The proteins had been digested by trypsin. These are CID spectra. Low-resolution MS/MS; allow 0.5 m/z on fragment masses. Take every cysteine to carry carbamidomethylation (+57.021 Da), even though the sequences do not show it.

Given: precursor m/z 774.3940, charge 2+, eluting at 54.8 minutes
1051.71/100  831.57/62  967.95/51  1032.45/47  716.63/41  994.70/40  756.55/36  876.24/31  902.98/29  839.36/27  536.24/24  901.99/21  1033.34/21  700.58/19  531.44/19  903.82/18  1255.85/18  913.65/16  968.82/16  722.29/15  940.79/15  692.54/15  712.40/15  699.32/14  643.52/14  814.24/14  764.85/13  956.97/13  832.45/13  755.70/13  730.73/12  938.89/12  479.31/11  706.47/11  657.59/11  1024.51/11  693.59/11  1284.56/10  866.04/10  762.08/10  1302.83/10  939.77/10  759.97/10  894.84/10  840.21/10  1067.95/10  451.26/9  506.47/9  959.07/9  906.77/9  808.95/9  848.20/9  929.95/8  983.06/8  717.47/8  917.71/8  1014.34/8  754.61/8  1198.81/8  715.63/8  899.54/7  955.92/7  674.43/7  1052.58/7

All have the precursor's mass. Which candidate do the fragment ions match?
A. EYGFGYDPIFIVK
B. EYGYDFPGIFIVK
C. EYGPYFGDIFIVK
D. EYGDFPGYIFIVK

Result: A, EYGFGYDPIFIVK. Matches among the b and y ions: 8 for A, 4 for B, 6 for C and 5 for D.

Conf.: firm
Fragment assignments:
- y4, 506.47
- y6, 716.63
- y7, 831.57
- y8, 994.70
- y9, 1051.71
- y10, 1198.81
- y11, 1255.85
- b11, 1302.83
- b4-H2O, 479.31
- b5-H2O, 536.24
- b6-H2O, 699.32
- b9-H2O, 1024.51
- y9 M+1, 1052.58